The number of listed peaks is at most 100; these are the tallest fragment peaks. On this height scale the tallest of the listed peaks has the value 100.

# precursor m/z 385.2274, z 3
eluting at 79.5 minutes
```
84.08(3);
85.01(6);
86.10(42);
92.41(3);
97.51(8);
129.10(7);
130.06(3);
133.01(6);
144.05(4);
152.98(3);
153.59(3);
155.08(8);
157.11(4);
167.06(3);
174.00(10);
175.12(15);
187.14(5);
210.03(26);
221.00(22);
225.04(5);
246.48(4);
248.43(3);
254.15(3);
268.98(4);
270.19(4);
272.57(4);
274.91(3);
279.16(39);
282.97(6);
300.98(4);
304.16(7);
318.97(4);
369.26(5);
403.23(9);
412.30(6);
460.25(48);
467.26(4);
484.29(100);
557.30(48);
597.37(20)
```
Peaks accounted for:
  175.12 y1
  304.16 y2
  403.23 y3
  460.25 y4
  557.30 y5
  279.16 y5²⁺
  270.19 b2
  369.26 b3
  484.29 b4
  597.37 b5
  157.11 y1-H2O
  467.26 b4-NH3
  155.08 int PG
  254.15 int PGV
  86.10 imm(L/I)
Best match: RLVDLPGVER
Match confidence: 99%
Molecular formula: C50H88N16O15 | Explained intensity: 70% | Precursor neutral mass: 1152.660 Da | Order not shown by the fragments: R1-L2

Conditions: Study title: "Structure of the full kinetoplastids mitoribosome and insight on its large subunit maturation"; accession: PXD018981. Species in the dataset: Leishmania tarentolae and Trypanosoma cruzi cruzi. The protease used was trypsin. The measurements were made on Q Exactive.